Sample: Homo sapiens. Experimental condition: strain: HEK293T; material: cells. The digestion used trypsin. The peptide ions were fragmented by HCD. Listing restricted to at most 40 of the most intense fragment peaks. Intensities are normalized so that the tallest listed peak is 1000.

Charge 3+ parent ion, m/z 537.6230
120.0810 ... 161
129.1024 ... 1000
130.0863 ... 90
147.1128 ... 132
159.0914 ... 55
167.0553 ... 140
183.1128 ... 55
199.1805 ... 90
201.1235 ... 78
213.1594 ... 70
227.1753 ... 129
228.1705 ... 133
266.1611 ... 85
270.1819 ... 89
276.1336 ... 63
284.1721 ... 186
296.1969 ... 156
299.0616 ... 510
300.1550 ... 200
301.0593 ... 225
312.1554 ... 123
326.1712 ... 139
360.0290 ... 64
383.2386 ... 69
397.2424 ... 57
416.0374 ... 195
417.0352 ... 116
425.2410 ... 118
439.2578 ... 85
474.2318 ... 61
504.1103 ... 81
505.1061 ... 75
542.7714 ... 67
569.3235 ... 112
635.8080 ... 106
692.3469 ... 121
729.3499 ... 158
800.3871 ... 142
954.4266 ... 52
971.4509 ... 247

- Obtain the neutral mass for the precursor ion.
  Result 1609.847 Da; calc: (m/z − 1.00728) × 3.

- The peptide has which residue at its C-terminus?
  Lysine (K).

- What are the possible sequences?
  VKIADLGNAC[Carbamidomethyl]WVHK (0.99)

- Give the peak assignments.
  129.1024: y1-H2O+, 130.0863: y1-NH3+, 147.1128: y1+, 159.0914: immonium W, 228.1705: b2+, 266.1611: y2-H2O+, 284.1721: y2+, 300.1550: int. IAD, 383.2386: y3+, 542.7714: y9++, 569.3235: y4+, 635.8080: y11++, 692.3469: y12++, 729.3499: y5+, 800.3871: y6+, 954.4266: y8-NH3+, 971.4509: y8+

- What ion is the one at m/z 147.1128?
  The annotation at m/z 147.1128 is y1+, which stands for the last residue (K), charge 1+.

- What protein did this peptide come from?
  SRSF protein kinase 1 (SRPK1, Q96SB4), residues 493 to 506 (shared; other genes: 1).

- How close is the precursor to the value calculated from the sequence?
  With a calculated m/z of 537.6206, the error comes to +4.5 ppm.